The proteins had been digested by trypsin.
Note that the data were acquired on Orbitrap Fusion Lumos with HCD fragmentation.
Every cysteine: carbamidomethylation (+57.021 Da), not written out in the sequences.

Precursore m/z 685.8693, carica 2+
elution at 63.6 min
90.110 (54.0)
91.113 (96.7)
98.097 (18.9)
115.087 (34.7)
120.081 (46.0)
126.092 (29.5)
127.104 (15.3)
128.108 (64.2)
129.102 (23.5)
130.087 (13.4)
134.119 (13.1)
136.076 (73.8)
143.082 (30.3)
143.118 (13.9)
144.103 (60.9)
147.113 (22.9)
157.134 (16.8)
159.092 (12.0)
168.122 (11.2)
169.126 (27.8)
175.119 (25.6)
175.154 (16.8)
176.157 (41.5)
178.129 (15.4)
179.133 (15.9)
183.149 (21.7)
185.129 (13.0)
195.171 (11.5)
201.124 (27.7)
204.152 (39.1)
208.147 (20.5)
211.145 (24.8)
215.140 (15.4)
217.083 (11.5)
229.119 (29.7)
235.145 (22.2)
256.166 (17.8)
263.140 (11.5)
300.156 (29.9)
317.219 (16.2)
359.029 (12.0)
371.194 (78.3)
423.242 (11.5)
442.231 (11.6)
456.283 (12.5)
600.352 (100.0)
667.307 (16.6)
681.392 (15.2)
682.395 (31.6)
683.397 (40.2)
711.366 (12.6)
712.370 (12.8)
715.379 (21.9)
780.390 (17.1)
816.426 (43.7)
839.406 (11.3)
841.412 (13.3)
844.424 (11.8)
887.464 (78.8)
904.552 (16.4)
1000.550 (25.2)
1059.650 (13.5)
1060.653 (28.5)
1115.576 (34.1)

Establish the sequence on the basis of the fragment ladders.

The uncharged mass of the precursor at m/z 685.8693 (2+) is 1369.724 Da.

Beginning at water plus a proton (19.018), read the y ions from the C-terminus:
y1 147.113: +128.095 = K
y3 317.219: +170.106 = a mass that would fit A + V, or G + L/I
y5 600.352: +283.133 = a mass that would fit P + W
y6 715.379: +115.027 = D
y7 816.426: +101.047 = T
y8 887.464: +71.038 = A
y9 1000.550: +113.086 = L/I
y10 1115.576: +115.026 = D
From the last y ion up to MH+: 255.16 = a mass that would fit R + V

Beginning at a proton (1.007), read the b ions from the N-terminus:
b2 143.082: +142.075 = perhaps A + A
b3 256.166: +113.084 = L/I
b4 371.194: +115.028 = D

These steps get as far as [142.075]LDLATD[283.133][170.106]K, leaving the gaps open. Any L could be I.

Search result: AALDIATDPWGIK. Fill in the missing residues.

AA weighs 142.074, for the gap of 142.075.
PW weighs 283.132, for the gap of 283.133.
GI weighs 170.106, for the gap of 170.106.
The peptide's calculated mass is 1369.724 Da.

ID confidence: 99%
Fragment assignments:
600.352 → y5
887.464 → y8
371.194 → b4
816.426 → y7
115.087 → a2
1115.576 → y10
143.082 → b2
300.156 → int ALD
1000.550 → y9
129.102 → y1-18
147.113 → y1
715.379 → y6
256.166 → b3
317.219 → y3
130.087 → y1-17
159.092 → imm W